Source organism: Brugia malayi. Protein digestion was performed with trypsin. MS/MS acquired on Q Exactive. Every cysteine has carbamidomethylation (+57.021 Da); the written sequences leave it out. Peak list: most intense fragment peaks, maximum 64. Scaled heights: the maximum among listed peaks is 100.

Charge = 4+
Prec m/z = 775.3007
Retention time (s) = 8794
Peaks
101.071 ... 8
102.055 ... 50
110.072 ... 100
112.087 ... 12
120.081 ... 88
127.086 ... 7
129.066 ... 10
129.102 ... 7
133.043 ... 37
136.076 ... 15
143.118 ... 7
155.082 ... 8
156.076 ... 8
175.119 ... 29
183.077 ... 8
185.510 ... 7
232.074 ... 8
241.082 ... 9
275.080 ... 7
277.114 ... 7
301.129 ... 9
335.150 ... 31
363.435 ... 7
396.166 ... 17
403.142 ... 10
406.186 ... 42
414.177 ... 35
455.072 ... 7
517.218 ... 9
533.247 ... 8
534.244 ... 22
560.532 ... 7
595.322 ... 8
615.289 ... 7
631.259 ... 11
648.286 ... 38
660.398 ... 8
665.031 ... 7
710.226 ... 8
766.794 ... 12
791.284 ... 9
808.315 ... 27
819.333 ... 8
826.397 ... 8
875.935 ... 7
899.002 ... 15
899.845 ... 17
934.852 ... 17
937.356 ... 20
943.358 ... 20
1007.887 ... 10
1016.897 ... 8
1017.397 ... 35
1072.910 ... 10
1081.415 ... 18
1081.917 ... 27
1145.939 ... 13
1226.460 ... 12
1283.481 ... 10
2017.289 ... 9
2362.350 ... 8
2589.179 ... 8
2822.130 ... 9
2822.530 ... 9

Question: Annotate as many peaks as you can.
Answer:
- 101.071: Imm-Q
- 102.055: a_1
- 110.072: Imm-H
- 112.087: Imm-R-NH3
- 120.081: Imm-F
- 133.043: Imm-C(cam)
- 136.076: Imm-Y
- 175.119: y_1
- 232.074: internal AC
- 275.080: internal CN
- 277.114: b_2
- 301.129: internal HY
- 335.150: y_2
- 396.166: b_3-H2O
- 406.186: y_3
- 414.177: b_3
- 517.218: y_4-NH3
- 533.247: internal DNRF
- 534.244: y_4
- 631.259: y_5-NH3
- 648.286: y_5
- 791.284: y_6-NH3
- 808.315: y_6
- 899.845: b_15 2+
- 934.852: b_16-NH3 2+
- 937.356: y_7
- 943.358: b_16 2+
- 1007.887: b_17-H2O 2+
- 1016.897: b_17 2+
- 1072.910: b_18-NH3 2+
- 1081.415: b_18 2+
- 1081.917: b_18 2+ isotope
- 1145.939: b_19 2+
- 1283.481: y_10-NH3

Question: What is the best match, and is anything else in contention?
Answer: EFHYGGCEGNDNRFDSFEECNQACR - confident

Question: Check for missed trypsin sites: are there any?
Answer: Yes; the enzyme missed 1, after R13.

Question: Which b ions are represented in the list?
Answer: b2, b3, b15, b16, b17, b18 and b19.

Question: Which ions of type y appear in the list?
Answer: y1, y2, y3, y4, y5, y6 and y7.

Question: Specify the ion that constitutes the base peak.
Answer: For m/z 110.072, the assignment is Imm-H: the immonium ion of histidine.